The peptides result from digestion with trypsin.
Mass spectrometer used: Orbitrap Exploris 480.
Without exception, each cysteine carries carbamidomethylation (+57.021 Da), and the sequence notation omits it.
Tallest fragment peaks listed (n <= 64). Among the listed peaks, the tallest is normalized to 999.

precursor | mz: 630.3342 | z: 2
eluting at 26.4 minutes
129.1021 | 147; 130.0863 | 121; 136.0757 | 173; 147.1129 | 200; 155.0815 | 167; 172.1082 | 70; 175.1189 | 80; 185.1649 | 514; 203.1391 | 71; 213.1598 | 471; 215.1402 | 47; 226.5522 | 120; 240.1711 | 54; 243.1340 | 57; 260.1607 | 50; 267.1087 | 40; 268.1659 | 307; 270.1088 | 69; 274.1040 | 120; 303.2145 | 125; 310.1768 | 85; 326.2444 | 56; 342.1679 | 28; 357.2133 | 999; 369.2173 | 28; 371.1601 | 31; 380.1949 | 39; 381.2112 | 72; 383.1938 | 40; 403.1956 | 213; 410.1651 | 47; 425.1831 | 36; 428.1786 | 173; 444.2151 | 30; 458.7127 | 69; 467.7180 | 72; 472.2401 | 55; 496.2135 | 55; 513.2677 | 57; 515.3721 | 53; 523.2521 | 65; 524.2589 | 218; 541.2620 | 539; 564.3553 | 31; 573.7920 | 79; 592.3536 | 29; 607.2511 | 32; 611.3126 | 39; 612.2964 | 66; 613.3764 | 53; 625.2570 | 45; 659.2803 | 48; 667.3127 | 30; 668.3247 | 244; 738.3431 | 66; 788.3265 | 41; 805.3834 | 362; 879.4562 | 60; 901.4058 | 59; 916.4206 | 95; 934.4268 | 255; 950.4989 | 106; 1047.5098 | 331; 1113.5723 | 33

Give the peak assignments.
129.1021,y1-H2O
130.0863,y1-NH3
136.0757,immonium Y
147.1129,y1
185.1649,a2
213.1598,b2
215.1402,int(IE-CO)
243.1340,int(IE)
267.1087,int(EH)
310.1768,y2
326.2444,b3
380.1949,int(IEH)
381.2112,y3
403.1956,y7^2
458.7127,y8-H2O^2
467.7180,y8^2
524.2589,y9^2
573.7920,y10^2
668.3247,y6
805.3834,y7
879.4562,b8
916.4206,y8-H2O
934.4268,y8
950.4989,b9
1047.5098,y9

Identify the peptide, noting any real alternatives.
1. LVIEHGTEAYK (confidence 0.99)

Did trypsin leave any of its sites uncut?
No missed cleavages.

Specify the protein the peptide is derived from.
Amidohydrolase (CBS1_09760, A0ABX5QU55), residues 244 to 254.